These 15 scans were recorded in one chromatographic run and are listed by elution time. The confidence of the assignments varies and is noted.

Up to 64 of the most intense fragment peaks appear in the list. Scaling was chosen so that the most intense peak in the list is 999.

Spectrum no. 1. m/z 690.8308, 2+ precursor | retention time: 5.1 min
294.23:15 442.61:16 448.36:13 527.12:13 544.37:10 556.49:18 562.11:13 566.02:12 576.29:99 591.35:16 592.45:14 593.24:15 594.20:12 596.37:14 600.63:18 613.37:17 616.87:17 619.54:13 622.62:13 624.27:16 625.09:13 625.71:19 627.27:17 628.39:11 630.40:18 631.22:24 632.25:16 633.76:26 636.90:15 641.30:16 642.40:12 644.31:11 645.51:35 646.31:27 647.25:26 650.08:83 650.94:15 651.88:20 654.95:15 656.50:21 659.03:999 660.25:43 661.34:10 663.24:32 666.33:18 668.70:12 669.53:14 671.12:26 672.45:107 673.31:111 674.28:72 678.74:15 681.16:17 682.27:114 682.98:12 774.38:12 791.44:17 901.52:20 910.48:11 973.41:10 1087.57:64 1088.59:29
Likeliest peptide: SRLNSNTQGEM[Oxidation]K, highly likely, 90%
Modified residues: oxidation on M11; Theoretical neutral mass: 1379.6463 Da; From protein: Urokinase-type plasminogen activator (PLAU, P00749); Organism: Homo sapiens; Measured neutral mass: 1379.647 Da
Fragment matches: b6 = 672.45, b8 = 901.52, b10 = 1087.57, b10 isotope = 1088.59

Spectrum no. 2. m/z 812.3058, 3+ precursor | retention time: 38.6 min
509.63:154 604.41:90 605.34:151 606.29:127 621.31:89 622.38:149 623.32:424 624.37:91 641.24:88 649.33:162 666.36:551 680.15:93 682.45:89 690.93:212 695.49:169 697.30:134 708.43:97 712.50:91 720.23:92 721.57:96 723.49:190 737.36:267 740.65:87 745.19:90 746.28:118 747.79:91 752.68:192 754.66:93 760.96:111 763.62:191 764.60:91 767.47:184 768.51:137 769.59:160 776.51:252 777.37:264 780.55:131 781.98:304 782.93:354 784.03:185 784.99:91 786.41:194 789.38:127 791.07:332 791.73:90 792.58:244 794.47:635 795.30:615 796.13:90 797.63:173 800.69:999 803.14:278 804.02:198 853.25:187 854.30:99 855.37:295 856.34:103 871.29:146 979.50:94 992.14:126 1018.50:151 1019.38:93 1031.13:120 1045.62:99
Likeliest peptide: [Gln->pyro-Glu]-QHMDSDSSPSSSSTYC[Carbamidomethyl]NQM[Oxidation]MR, about even, 50% / [Gln->pyro-Glu]-QHMDSDSSPSSSSTYC[Carbamidomethyl]NQMM[Oxidation]R, about even, 40%
The peaks do not settle the modification site.
From protein: Ribonuclease pancreatic (RNASE1, P07998); Organism: Homo sapiens; Measured neutral mass: 2433.896 Da
Fragment matches (best match): y11 2+ = 690.93, y5 = 695.49, b6 = 697.30, b15-H2O 2+ = 781.98, y13 2+ = 782.93, b15 2+ = 791.07, y6 = 855.37, y6 isotope = 856.34, b8 = 871.29, b18 2+ = 992.14, y7 = 1018.50, y7 isotope = 1019.38

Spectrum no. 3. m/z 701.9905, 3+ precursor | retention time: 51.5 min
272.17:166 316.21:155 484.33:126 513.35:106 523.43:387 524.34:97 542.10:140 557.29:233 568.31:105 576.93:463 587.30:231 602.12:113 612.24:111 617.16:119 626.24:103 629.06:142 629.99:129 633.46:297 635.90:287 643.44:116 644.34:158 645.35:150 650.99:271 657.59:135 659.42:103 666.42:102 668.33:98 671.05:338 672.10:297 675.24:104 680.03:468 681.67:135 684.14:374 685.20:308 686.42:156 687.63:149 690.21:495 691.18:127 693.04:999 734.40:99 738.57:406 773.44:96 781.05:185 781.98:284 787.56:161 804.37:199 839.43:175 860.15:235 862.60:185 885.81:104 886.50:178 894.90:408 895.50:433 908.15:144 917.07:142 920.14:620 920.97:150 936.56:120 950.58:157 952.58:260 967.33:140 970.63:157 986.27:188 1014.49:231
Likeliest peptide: NGGSPESPIIGQYC[Carbamidomethyl]GNSNPR, almost certain, 99%
Modified residues: carbamidomethylation on C14; Theoretical neutral mass: 2102.9440 Da; From protein: Cubilin (CUBN, O60494); Organism: Homo sapiens; Measured neutral mass: 2102.950 Da
Fragment matches: y2 = 272.17, b4 = 316.21, b6 = 542.10, y10 2+ = 576.93, y5 = 587.30, b7-NH3 = 612.24, y11 2+ = 633.46, y6 = 644.34, b13 2+ = 650.99, y12 2+ = 690.21, y13 2+ = 738.57, y14 2+ = 781.98, y7 = 804.37, b9 = 839.43, b17 2+ = 860.15, y16 2+ = 894.90, b18 2+ = 917.07, b10 = 952.58, y8 or y18 2+ = 967.33

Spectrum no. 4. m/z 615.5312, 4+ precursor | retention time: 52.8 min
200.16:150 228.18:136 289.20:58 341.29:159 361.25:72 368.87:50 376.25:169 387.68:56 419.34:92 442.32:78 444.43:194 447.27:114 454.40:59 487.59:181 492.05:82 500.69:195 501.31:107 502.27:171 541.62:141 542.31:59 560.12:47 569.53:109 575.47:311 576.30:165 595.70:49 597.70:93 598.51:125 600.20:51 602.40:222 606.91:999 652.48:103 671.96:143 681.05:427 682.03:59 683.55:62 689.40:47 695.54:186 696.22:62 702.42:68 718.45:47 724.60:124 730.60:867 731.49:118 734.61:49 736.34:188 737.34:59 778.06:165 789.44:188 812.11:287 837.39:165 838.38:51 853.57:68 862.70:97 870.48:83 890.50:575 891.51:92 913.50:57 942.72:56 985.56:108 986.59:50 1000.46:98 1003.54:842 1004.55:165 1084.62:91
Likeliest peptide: GHAHDGQALSTDLGVYTC[Carbamidomethyl]EASNR, almost certain, 99%
Modified residues: carbamidomethylation on C18; Theoretical neutral mass: 2458.0931 Da; From protein: Roundabout homolog 4 (ROBO4, Q8WZ75); Organism: Homo sapiens; Measured neutral mass: 2458.096 Da
Fragment matches: y2 = 289.20, y6 2+ = 368.87, y3 = 376.25, b8 2+ = 387.68, y7 2+ = 419.34, b9 2+ = 444.43, y4 = 447.27, b15 3+ or b10 2+ = 487.59, b17 3+ = 575.47, y5 = 576.30, b12 2+ = 595.70, b13 2+ = 652.48, b14-H2O 2+ or b19 3+ = 671.96, b14 2+ = 681.05, b20 3+ = 695.54, b21 3+ = 724.60, b15 2+ = 730.60, y6 = 736.34, y6 isotope = 737.34, y14-H2O 2+ = 778.06, b16 2+ = 812.11, y7 = 837.39, y7 isotope = 838.38, b17-H2O 2+ = 853.57, b17 2+ = 862.70, y8 = 1000.46

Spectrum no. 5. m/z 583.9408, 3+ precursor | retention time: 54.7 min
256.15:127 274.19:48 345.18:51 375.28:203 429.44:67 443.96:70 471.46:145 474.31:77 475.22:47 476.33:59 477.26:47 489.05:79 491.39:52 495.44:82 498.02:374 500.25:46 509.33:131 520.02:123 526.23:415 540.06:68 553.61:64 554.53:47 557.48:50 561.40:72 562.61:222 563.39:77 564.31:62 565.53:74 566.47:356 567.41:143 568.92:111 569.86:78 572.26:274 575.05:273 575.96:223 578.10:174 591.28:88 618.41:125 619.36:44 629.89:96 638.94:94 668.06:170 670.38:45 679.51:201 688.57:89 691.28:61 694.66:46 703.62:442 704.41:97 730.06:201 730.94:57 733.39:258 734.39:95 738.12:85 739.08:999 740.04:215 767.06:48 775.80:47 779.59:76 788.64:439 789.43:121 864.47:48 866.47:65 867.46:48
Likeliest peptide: SSVAAM[Oxidation]HWMDGSVVTR, highly likely, 95% / SSVAAMHWM[Oxidation]DGSVVTR, less likely, 5%
The peaks do not settle the modification site.
Modified residues: oxidation on M6; Theoretical neutral mass: 1748.7974 Da; From protein: Vitamin K-dependent protein Z (PROZ, P22891); Organism: Homo sapiens; Measured neutral mass: 1748.801 Da
Fragment matches (best match): b3-H2O = 256.15, b3 = 274.19, b4 = 345.18, y3 = 375.28, b8 2+ = 443.96, y4 = 474.31, b9 2+ = 509.33, y9 2+ or y14 3+ = 526.23, y5 = 561.40, b10 2+ = 566.47, precursor-H2O 3+ = 578.10, y6 = 618.41, y6 isotope = 619.36, b12-H2O 2+ = 629.89, b12 2+ = 638.94, y11 2+ = 668.06, b13-H2O 2+ = 679.51, b13 2+ = 688.57, y12 2+ = 703.62, y7 = 733.39, y7 isotope = 734.39, b14 2+ = 738.12, y13 2+ = 739.08, y14 2+ or b15 2+ = 788.64, y8 = 864.47

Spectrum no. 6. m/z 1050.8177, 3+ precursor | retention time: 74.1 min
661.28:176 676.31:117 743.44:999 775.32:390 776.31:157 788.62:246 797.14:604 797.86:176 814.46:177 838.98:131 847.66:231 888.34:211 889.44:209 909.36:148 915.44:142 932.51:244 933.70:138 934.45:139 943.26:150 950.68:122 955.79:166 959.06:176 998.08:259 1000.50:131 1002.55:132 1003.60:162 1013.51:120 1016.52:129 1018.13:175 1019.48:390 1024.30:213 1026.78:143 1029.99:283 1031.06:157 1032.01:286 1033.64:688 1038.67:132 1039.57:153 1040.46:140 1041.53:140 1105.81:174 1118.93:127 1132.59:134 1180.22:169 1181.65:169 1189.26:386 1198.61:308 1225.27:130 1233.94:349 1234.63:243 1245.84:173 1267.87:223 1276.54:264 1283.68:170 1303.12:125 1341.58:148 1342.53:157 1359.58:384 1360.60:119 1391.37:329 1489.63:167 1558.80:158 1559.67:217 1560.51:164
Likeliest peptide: GVDVSQVAWQSKGDTPSSC[Carbamidomethyl]C[Carbamidomethyl]IINNSNGNR, highly likely, 90%
Modified residues: carbamidomethylation on C19 and carbamidomethylation on C20; Theoretical neutral mass: 3149.4255 Da; From protein: Ketohexokinase (KHK, P50053); Organism: Homo sapiens; Measured neutral mass: 3149.431 Da
Fragment matches: y6 = 661.28, y7 = 775.32, y7 isotope = 776.31, y14 2+ = 797.14, y15 2+ = 847.66, y8 = 888.34, b18 2+ = 915.44, y28 3+ or y19-H2O 2+ = 1032.01, y22 2+ = 1233.94, b23 2+ = 1245.84, b13 = 1342.53, b15 = 1558.80

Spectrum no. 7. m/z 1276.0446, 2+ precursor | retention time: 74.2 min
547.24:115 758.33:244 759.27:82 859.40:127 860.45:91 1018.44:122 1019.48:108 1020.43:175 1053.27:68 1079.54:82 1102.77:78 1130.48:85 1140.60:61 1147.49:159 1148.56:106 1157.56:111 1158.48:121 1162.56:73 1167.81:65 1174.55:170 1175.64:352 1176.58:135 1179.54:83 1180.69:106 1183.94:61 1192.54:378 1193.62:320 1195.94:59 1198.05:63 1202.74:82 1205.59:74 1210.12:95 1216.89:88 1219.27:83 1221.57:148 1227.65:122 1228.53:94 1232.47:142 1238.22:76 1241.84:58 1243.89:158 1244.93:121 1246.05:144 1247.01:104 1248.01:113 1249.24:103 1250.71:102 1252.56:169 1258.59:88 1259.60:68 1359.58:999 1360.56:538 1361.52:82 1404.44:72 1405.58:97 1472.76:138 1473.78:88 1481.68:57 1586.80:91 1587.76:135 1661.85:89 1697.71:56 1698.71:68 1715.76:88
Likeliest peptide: NSGFATC[Carbamidomethyl]VQNLPDQC[Carbamidomethyl]TPNPC[Carbamidomethyl]DR, highly likely, 90%
Modified residues: carbamidomethylation on C7, carbamidomethylation on C15 and carbamidomethylation on C20; Theoretical neutral mass: 2550.0686 Da; From protein: Growth arrest-specific protein 6 (GAS6, Q14393); Organism: Homo sapiens; Measured neutral mass: 2550.075 Da
Fragment matches: y4 = 547.24, y6 = 758.33, y6 isotope = 759.27, y7 = 859.40, b10 = 1079.54, y9-NH3 = 1130.48, y9 = 1147.49, y9 isotope = 1148.56, b11-H2O = 1174.55, y20 2+ = 1175.64, b11 = 1192.54, b11 isotope = 1193.62, y21 2+ = 1219.27, y11 = 1359.58, y11 isotope = 1360.56, y12 = 1472.76, y12 isotope = 1473.78, y13 = 1586.80, y14-NH3 = 1697.71, y14-NH3 isotope = 1698.71

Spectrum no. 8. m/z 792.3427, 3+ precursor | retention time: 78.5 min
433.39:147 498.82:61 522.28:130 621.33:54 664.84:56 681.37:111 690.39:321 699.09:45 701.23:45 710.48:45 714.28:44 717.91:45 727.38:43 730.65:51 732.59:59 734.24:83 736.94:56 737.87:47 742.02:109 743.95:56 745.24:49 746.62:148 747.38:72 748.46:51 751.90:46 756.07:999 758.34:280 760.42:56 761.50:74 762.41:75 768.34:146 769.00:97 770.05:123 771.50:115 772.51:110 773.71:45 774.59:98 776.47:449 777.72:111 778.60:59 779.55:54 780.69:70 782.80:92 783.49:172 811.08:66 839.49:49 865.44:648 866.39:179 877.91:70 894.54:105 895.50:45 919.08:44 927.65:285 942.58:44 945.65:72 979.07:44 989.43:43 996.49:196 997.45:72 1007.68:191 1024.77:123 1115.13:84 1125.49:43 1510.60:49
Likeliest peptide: RTC[Carbamidomethyl]VDIDEC[Carbamidomethyl]TEMPFVC[Carbamidomethyl]SQK, almost certain, 99%
Modified residues: carbamidomethylation on C3, carbamidomethylation on C9 and carbamidomethylation on C16; Theoretical neutral mass: 2374.0062 Da; From protein: Low-density lipoprotein receptor-related protein 2 (LRP2, P98164); Organism: Homo sapiens; Measured neutral mass: 2374.006 Da
Fragment matches: y7 2+ = 433.39, y8 2+ = 498.82, y4 = 522.28, y5 = 621.33, b11-H2O 2+ = 681.37, b11 2+ = 690.39, b6-H2O = 727.38, b6 = 745.24, b12 2+ = 756.07, y12 2+ = 758.34, y6 = 768.34, y7 = 865.44, y7 isotope = 866.39, b14 2+ = 877.91, b15 2+ = 927.65, b8 = 989.43, y8 = 996.49, y8 isotope = 997.45, b16 2+ = 1007.68, b18 2+ = 1115.13, y9 = 1125.49, b12 = 1510.60

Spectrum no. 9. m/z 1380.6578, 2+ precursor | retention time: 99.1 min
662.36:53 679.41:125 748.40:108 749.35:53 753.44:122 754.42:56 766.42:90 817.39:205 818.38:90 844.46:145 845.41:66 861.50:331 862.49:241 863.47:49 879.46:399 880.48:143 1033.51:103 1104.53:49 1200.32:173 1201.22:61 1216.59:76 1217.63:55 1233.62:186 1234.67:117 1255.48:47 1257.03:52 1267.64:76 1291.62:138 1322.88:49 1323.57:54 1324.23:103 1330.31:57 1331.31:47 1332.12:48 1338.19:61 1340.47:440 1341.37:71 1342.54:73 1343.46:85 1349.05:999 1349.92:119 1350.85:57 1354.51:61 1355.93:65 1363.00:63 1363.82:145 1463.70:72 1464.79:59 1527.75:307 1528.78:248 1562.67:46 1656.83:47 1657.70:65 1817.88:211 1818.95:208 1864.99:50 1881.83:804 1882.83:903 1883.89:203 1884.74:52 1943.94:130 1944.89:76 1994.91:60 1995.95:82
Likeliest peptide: NHNSLLSLPQEPYSFSEPAQQAM[Oxidation]R, highly likely, 90%
Modified residues: oxidation on M23; Theoretical neutral mass: 2759.2973 Da; From protein: Lysosomal alpha-glucosidase (GAA, P10253); Organism: Homo sapiens; Measured neutral mass: 2759.301 Da
Fragment matches: b6-NH3 = 662.36, b6 = 679.41, b7-H2O = 748.40, b7 = 766.42, y7 = 817.39, y7 isotope = 818.38, b8-H2O = 861.50, b8 = 879.46, b8 isotope = 880.48, y9 = 1033.51, b10 = 1104.53, b11-NH3 = 1216.59, b11-NH3 isotope = 1217.63, b11 = 1233.62, b11 isotope = 1234.67, y11 = 1267.64, y23 2+ = 1323.57, y13 = 1527.75, y13 isotope = 1528.78, b14-H2O = 1562.67, y14 = 1656.83, y16 = 1881.83, y16 isotope = 1882.83, b17 = 1943.94, b17 isotope = 1944.89, y17 = 1994.91, y17 isotope = 1995.95

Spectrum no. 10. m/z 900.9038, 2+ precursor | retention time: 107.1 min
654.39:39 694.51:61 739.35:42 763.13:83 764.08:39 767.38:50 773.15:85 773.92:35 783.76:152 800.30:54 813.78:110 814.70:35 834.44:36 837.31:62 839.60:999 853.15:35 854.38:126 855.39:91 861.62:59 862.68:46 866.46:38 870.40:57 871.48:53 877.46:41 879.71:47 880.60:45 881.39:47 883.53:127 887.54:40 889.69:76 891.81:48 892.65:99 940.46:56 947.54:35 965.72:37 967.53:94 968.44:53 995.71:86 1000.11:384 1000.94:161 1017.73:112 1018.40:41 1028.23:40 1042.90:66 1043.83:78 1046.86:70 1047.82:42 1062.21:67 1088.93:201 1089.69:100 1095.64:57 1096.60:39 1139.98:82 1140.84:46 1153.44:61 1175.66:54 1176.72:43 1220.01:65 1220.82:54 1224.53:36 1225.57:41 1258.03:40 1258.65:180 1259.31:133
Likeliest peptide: IYNGEEQIDC[Carbamidomethyl]WFAR, highly likely, 90%
Modified residues: carbamidomethylation on C10; Theoretical neutral mass: 1799.7937 Da; From protein: Inter-alpha-trypsin inhibitor heavy chain H5 (ITIH5, Q86UX2); Organism: Homo sapiens; Measured neutral mass: 1799.793 Da
Fragment matches: y5 = 739.35, y12 2+ = 763.13, b7 = 834.44, y6-NH3 = 837.31, y6 = 854.38, b8 = 947.54, y7 = 967.53, y7 isotope = 968.44, y8 = 1095.64, y8 isotope = 1096.60, y9 = 1224.53

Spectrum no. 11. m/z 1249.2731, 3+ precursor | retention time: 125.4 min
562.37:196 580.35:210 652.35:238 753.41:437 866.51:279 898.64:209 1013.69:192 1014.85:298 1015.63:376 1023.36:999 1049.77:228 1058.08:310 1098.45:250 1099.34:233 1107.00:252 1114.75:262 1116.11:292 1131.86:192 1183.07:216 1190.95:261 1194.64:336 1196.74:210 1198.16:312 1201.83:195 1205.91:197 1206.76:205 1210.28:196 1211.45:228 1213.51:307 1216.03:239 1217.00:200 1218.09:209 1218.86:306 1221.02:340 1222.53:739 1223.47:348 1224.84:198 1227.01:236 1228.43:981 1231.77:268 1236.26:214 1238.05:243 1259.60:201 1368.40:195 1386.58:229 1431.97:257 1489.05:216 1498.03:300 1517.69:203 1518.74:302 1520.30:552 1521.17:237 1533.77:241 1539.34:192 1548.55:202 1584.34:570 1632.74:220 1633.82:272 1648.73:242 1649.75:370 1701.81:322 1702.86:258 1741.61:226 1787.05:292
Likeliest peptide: EHSLIKPYQGVGSSSMPLWDFQGSTM[Oxidation]LTSQYVR, highly likely, 85% / none of these, less likely, 15%
Modified residues: oxidation on M26; Theoretical neutral mass: 3744.7916 Da; From protein: Vesicular integral-membrane protein VIP36 (LMAN2, Q12907); Organism: Homo sapiens; Measured neutral mass: 3744.797 Da
Fragment matches: b5 = 580.35, y5 = 652.35, y6 = 753.41, y7 = 866.51, y8 = 1013.69, y17 2+ = 1023.36, b19 2+ = 1049.77, b20 2+ = 1107.00, y9 = 1114.75, y30 3+ or y19 2+ = 1131.86, y10 = 1201.83, y21-H2O 2+ = 1210.28, y21 2+ = 1218.86, y12 = 1386.58, y13 = 1533.77, y14 = 1648.73, b16 = 1701.81, b16 isotope = 1702.86

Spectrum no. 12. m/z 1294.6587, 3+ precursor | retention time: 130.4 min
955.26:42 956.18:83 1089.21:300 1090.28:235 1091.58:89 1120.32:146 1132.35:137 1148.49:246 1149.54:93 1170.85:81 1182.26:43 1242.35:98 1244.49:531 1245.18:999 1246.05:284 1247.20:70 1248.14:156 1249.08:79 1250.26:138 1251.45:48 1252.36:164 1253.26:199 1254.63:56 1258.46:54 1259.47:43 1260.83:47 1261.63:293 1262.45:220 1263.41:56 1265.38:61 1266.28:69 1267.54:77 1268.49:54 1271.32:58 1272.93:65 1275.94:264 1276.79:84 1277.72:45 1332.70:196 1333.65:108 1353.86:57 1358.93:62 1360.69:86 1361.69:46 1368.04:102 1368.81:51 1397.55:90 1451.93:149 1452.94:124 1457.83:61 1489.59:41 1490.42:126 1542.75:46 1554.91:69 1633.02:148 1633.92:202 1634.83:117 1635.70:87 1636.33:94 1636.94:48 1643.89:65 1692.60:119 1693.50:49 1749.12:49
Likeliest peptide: NTGLILYEGQSRPLTGPAGSGPQNLVISDEDDLEAVR, highly likely, 90%
Modified residues: none; Theoretical neutral mass: 3880.9443 Da; From protein: FRAS1-related extracellular matrix protein 2 (FREM2, Q5SZK8); Organism: Homo sapiens; Measured neutral mass: 3880.954 Da
Fragment matches: y21 2+ = 1091.58, y22 2+ = 1120.32, y10 = 1148.49, y10 isotope = 1149.54, y23 2+ = 1170.85, y11-NH3 = 1244.49, y11 = 1261.63, y11 isotope = 1262.45, y25 2+ = 1275.94, b12 = 1332.70, b12 isotope = 1333.65, y26 2+ = 1353.86, y12 = 1360.69, y12 isotope = 1361.69, b27 2+ = 1368.04, y27 2+ = 1397.55, b14 = 1542.75, b15 = 1643.89, y32 2+ = 1692.60, y33 2+ = 1749.12

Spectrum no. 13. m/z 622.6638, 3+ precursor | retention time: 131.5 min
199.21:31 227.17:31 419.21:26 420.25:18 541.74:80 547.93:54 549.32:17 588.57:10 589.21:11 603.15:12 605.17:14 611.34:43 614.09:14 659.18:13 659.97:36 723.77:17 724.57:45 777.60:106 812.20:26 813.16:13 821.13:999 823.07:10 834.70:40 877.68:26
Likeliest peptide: M[Oxidation]IC[Carbamidomethyl]QEVKAITKLNSSK, highly likely, 90%
Modified residues: oxidation on M1 and carbamidomethylation on C3; Theoretical neutral mass: 1864.9751 Da; Measured neutral mass: 1864.970 Da
Fragment matches: y7 = 777.60, a7 = 877.68

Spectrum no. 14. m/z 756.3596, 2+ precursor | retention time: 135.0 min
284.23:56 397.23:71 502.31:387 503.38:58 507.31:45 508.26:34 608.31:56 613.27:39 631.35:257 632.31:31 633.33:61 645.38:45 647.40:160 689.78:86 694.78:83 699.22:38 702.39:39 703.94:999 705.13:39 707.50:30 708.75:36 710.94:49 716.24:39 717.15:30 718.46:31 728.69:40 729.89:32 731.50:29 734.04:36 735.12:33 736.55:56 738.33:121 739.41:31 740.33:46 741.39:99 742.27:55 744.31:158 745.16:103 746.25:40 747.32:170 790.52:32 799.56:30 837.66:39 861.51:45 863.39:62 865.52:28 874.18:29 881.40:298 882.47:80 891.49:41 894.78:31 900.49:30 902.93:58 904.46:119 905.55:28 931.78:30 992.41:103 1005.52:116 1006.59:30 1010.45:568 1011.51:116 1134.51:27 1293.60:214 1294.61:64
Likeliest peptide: TLYETC[Carbamidomethyl]IEPWLS, almost certain, 99%
Modified residues: carbamidomethylation on C6; Theoretical neutral mass: 1510.7014 Da; From protein: Lysosomal thioesterase PPT2 (PPT2, Q9UMR5); Organism: Homo sapiens; Measured neutral mass: 1510.705 Da
Fragment matches: y4 = 502.31, y4 isotope = 503.38, b4 = 507.31, b5 = 608.31, y5-H2O = 613.27, y5 = 631.35, y5 isotope = 632.31, a6 = 740.33, y6 = 744.31, precursor-H2O 2+ = 747.32, b7-H2O = 863.39, b7 = 881.40, b7 isotope = 882.47, y7 = 904.46, y7 isotope = 905.55, b8-H2O = 992.41, y8 = 1005.52, y8 isotope = 1006.59, b8 = 1010.45, b8 isotope = 1011.51, y9 = 1134.51, b10 = 1293.60, b10 isotope = 1294.61

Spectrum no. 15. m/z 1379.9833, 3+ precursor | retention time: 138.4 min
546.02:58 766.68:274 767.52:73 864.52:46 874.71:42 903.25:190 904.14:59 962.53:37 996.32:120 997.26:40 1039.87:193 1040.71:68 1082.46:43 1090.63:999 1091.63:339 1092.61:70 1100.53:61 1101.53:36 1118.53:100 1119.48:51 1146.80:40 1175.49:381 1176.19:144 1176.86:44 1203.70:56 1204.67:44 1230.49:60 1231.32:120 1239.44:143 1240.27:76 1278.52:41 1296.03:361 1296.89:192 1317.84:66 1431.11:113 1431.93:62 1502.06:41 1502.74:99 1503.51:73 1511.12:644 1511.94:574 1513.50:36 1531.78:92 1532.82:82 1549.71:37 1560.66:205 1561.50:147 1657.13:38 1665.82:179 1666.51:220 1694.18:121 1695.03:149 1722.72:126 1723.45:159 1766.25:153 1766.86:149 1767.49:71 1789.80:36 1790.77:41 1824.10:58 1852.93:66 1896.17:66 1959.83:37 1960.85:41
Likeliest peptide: STC[Carbamidomethyl]SGDSGGPLVC[Carbamidomethyl]NGVLQGITSWGSEPC[Carbamidomethyl]ALPERPSLYTK, almost certain, 99%
Modified residues: carbamidomethylation on C3, carbamidomethylation on C13 and carbamidomethylation on C28; Theoretical neutral mass: 4136.9242 Da; From protein: Prostate-specific antigen (KLK3, P07288); Organism: Homo sapiens; Measured neutral mass: 4136.928 Da
Fragment matches: y9 2+ = 546.02, y13 2+ = 766.68, y7 = 864.52, y15 2+ = 874.71, y16 2+ = 903.25, y17 2+ = 996.32, y18 2+ = 1039.87, y9 = 1090.63, y9 isotope = 1091.63, b12-H2O = 1100.53, b12-H2O isotope = 1101.53, b12 = 1118.53, b12 isotope = 1119.48, y20 2+ = 1146.80, y21 2+ = 1175.49, y10 = 1203.70, y10 isotope = 1204.67, y22 2+ or b25 2+ = 1239.44, b13 = 1278.52, y23 2+ = 1296.03, y26 2+ = 1431.11, y27 2+ = 1511.12, y13 = 1531.78, y13 isotope = 1532.82, y28 2+ = 1560.66, y30 2+ = 1665.82, y31 2+ = 1694.18, y32 2+ = 1722.72, y33 2+ = 1766.25, b18 = 1789.80, b18 isotope = 1790.77, b20 = 1959.83, b20 isotope = 1960.85

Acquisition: The sample analysed here came from Homo sapiens. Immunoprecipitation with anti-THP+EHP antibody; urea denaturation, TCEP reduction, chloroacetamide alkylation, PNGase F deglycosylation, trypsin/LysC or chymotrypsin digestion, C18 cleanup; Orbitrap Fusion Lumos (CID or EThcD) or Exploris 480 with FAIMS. Experimental condition: method: Orbitrap Fusion Lumos, trypsin digest, CID. The sample was digested using trypsin. Ions fragmented via CID. Low-resolution MS/MS; allow 0.5 m/z on fragment masses.